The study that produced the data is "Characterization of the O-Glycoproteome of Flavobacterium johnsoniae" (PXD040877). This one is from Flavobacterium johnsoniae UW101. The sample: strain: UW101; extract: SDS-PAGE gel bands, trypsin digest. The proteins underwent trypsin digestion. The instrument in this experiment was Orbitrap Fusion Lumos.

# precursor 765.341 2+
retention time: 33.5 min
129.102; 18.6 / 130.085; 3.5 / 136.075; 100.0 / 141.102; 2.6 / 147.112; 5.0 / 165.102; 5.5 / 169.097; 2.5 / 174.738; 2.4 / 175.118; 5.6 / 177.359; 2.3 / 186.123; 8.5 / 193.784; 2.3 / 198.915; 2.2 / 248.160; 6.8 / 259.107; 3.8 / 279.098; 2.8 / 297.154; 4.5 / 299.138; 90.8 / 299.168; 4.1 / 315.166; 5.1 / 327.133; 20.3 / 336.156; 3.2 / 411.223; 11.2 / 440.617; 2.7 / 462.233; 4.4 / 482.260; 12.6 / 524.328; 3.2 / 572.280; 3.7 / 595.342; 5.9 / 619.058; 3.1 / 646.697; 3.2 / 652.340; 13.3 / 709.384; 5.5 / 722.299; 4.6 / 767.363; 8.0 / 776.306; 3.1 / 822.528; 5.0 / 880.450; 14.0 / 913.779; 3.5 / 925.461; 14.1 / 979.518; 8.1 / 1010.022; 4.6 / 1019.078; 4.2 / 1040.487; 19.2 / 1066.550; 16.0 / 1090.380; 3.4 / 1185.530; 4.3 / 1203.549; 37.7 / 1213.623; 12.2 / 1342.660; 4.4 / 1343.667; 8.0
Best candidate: YYYDSENLAYTK (secure, 99%)
Modifications: none; Matched intensity: 68%; Bond coverage: 9 of 11; Source protein: Zoocin A peptidase family M23 (Fjoh_1893, A5FIP8); Residues: 6-17; Taxon: Flavobacterium johnsoniae; Neutral mass: 1528.667 Da; Residues whose order the peaks leave open: S5-E6
Peaks accounted for: 147.112 (y1), 248.160 (y2), 411.223 (y3), 482.260 (y4), 595.342 (y5), 709.384 (y6), 925.461 (y8), 1040.487 (y9), 1203.549 (y10), 327.133 (b2), 129.102 (y1-H2O), 130.085 (y1-NH3), 1185.530 (y10-H2O), 299.138 (a2), 279.098 (internal-YD), 299.168 (internal-NLA), 336.156 (internal-AYT), 462.233 (internal-NLAY), 136.075 (imm Y)